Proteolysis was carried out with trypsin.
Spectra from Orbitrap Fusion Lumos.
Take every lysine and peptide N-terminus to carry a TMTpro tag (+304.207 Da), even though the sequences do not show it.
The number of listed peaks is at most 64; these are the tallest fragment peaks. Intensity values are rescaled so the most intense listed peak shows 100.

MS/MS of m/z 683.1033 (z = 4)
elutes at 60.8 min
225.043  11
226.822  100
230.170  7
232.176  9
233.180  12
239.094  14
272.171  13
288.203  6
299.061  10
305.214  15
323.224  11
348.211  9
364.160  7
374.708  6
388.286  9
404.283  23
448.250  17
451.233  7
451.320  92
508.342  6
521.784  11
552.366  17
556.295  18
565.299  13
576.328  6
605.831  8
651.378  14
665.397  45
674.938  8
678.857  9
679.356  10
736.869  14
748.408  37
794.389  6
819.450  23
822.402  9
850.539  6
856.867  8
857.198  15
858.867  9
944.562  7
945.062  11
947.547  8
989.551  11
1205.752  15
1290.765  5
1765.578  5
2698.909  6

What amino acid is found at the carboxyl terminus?
Arginine, R.

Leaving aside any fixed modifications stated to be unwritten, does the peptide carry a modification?
No modification to report.

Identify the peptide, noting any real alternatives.
VPHGAEFSVEDNGPGIAPEHIPR (99%)

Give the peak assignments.
m/z 272.171: y2 +PR
m/z 748.408: y6
m/z 374.708: y6(2+)
m/z 819.450: y7 +A
m/z 989.551: y9 +GI
m/z 404.283: b1 +V
m/z 348.211: b4(2+) +PHG
m/z 448.250: b6(2+) +AE
m/z 521.784: b7(2+) +F
m/z 565.299: b8(2+) +S
m/z 679.356: b10(2+) +VE
m/z 736.869: b11(2+) +D
m/z 822.402: b13(2+) +NG
m/z 556.295: b8-H2O(2+)
m/z 605.831: b9-H2O(2+)
m/z 364.160: int PEH
m/z 305.214: cleaved tag

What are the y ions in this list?
y2, y6, y7 and y9.